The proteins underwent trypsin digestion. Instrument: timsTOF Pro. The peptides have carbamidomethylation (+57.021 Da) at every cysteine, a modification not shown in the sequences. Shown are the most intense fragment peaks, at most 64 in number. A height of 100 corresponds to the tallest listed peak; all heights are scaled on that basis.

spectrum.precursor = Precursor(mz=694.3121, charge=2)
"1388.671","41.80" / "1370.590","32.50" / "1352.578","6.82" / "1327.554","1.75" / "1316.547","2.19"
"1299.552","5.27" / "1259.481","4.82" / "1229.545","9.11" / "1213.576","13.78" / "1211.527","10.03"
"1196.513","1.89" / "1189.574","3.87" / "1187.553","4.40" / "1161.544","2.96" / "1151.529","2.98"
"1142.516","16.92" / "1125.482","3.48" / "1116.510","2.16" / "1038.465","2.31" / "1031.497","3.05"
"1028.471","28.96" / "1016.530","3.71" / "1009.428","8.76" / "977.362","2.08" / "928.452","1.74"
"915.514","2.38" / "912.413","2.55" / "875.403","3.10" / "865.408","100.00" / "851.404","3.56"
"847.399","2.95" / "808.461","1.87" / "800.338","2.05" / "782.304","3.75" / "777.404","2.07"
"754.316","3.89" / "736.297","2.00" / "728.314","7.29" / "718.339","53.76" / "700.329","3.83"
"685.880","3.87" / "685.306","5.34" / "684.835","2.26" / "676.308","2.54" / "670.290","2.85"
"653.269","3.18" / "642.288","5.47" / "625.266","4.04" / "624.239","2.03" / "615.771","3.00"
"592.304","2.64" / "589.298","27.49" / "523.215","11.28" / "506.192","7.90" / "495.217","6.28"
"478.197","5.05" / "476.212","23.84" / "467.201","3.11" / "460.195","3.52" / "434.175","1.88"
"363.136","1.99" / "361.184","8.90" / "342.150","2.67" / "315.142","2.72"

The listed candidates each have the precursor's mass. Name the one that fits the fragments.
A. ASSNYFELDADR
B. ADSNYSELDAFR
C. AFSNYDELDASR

Best fit: A
Matching b and y ions: 11 for A, 0 for B and 0 for C.

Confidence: 99%
Fragment assignments: y7+ (865.408) | y6+ (718.339) | y8+ (1028.471) | y5+ (589.298) | y4+ (476.212) | y9+ (1142.516) | b5+ (523.215) | y10-H2O+ (1211.527) | y10+ (1229.545) | y3+ (361.184) | b9-H2O+ (1009.428) | b5-NH3+ (506.192) | a6+ (642.288) | prec-H2O++ (685.306) | y11-NH3+ (1299.552) | y6-H2O+ (700.329) | b7-NH3+ (782.304) | y9-NH3+ (1125.482) | y7-H2O+ (847.399) | b6+ (670.290) | b8+ (912.413)